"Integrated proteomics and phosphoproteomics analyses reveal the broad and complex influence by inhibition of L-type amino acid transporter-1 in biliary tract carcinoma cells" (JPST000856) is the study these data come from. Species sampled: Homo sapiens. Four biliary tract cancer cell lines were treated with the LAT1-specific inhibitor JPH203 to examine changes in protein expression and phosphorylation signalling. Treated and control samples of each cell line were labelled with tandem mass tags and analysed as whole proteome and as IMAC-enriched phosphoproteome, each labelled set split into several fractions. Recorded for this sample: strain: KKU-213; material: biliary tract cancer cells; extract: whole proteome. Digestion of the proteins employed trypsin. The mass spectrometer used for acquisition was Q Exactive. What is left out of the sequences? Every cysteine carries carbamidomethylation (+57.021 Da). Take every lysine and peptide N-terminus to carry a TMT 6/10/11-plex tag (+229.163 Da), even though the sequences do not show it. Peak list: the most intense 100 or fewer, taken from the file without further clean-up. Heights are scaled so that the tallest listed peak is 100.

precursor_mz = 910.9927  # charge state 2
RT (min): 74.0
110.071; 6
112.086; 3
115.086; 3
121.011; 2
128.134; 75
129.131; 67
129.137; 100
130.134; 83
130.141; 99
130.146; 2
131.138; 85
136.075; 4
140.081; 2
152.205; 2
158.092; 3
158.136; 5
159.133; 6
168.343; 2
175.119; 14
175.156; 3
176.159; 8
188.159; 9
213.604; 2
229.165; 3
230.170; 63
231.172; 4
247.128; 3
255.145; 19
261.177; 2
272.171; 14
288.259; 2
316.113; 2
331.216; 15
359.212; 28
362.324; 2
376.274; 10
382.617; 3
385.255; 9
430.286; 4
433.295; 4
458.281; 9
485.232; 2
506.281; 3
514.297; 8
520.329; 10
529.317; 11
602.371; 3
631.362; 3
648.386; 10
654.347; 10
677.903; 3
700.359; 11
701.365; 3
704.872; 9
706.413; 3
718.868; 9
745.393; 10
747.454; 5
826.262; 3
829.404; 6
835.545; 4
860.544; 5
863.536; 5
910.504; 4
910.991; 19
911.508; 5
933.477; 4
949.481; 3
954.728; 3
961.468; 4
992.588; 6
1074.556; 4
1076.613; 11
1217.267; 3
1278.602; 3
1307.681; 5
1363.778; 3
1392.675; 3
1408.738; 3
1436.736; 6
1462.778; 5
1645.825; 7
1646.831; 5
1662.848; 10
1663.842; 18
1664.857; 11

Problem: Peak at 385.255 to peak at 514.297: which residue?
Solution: The step is 129.042; glutamate (E) has residue mass 129.043 and matches it.

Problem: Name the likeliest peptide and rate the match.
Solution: EFKEEGEEIPR
P(correct): 0.99

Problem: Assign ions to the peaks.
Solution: imm(R-NH3) (112.086) | reporter ion (128.134) | reporter ion (129.131) | reporter ion (129.137) | reporter ion (130.134) | reporter ion (130.141) | reporter ion (130.146) | reporter ion (131.138) | y1-NH3 (158.092) | y1 (175.119) | intact tag (230.170) | intact tag iso1 (231.172) | y2-NH3 (255.145) | y2 (272.171) | internal EEG (316.113) | a1 (331.216) | b1 (359.212) | y3 (385.255) | b2 (506.281) | y4 (514.297) | b7^2 (654.347) | y6 (700.359) | y6 iso1 (701.365) | b8^2 (718.868) | y7 (829.404) | a3 (835.545) | b3 (863.536) | parent^2 (910.991) | b4 (992.588) | b7 (1307.681) | a8 (1408.738) | b8 (1436.736) | y10 (1462.778)

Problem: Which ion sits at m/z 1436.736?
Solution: What appears at m/z 1436.736 is b8, namely the first 8 residues (EFKEEGEE), charge 1+.

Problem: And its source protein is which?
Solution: Apoptotic chromatin condensation inducer in the nucleus (ACIN1, Q9UKV3), residues 303 to 313.